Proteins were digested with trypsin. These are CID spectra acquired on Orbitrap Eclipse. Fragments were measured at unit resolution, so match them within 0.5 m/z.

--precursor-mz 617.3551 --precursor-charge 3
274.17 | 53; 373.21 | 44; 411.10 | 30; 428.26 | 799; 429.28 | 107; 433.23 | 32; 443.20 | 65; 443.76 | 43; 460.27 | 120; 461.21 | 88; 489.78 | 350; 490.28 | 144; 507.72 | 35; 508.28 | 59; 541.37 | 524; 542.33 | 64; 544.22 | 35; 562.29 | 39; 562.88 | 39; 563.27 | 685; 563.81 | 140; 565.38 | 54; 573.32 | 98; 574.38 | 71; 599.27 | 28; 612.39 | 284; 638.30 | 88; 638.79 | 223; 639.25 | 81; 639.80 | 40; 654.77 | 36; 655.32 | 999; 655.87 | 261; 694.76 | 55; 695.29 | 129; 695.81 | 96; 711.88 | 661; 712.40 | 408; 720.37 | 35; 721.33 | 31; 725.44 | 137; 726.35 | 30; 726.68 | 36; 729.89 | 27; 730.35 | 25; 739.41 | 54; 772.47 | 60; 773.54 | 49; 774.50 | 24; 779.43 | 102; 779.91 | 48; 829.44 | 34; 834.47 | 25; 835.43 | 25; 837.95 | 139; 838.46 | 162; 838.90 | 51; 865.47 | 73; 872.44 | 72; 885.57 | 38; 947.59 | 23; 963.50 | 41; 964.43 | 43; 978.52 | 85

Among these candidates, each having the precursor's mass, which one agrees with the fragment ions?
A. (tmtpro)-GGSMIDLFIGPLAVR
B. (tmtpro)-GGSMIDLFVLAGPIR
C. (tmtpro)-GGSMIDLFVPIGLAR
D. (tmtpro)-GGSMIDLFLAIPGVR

Chosen: D ((tmtpro)-GGSMIDLFLAIPGVR). Counting the matched b and y ions gives 6 for A, 4 for B, 4 for C and 8 for D.

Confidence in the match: very strong, 99%
Labelled peaks: 655.32 b10(2+), 428.26 y4, 563.27 b8(2+), 711.88 b11(2+), 541.37 y5, 489.78 b7(2+), 612.39 y6, 838.46 b14(2+), 725.44 y7, 429.28 y4 iso1, 978.52 b7, 865.47 b6, 872.44 y8, 542.33 y5 iso1, 274.17 y2, 726.35 y7 iso1